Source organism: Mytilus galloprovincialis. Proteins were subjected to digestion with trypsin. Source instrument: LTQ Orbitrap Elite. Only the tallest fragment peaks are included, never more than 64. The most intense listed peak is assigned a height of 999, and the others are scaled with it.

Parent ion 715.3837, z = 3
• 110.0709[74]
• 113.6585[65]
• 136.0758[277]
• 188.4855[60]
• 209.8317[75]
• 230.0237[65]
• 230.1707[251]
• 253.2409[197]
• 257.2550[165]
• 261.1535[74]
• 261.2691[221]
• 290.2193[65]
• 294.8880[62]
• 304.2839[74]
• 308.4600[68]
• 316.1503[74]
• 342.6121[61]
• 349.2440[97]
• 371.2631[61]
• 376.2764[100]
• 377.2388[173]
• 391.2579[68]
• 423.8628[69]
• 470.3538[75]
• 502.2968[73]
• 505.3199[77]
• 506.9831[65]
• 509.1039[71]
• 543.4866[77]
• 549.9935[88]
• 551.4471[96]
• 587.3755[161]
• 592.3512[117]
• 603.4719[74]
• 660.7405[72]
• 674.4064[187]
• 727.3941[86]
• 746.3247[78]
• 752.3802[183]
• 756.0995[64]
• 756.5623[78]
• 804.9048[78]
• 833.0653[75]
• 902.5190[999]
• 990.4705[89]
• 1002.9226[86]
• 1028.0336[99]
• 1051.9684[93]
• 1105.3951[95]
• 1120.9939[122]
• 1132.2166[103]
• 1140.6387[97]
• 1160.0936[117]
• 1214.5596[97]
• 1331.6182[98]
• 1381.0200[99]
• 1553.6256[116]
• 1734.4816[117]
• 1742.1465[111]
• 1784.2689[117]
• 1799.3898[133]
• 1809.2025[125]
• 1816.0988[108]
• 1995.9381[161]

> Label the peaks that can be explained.
376.2764 = y(1) +K[TMT6plex], 505.3199 = y(2) +E, 592.3512 = y(3) +S, 752.3802 = y(4) +C[Carbamidomethyl], 377.2388 = b(1) +[TMT6plex]-F, 587.3755 = b(3) +PI, 674.4064 = b(4) +S, 902.5190 = b(6) +LD, 349.2440 = a(1), 316.1503 = int. SLD, 136.0758 = Y immonium, 230.1707 = tag ion

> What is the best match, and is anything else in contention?
[TMT6plex]-FPISLDVYDLC[Carbamidomethyl]SEK[TMT6plex] (99%)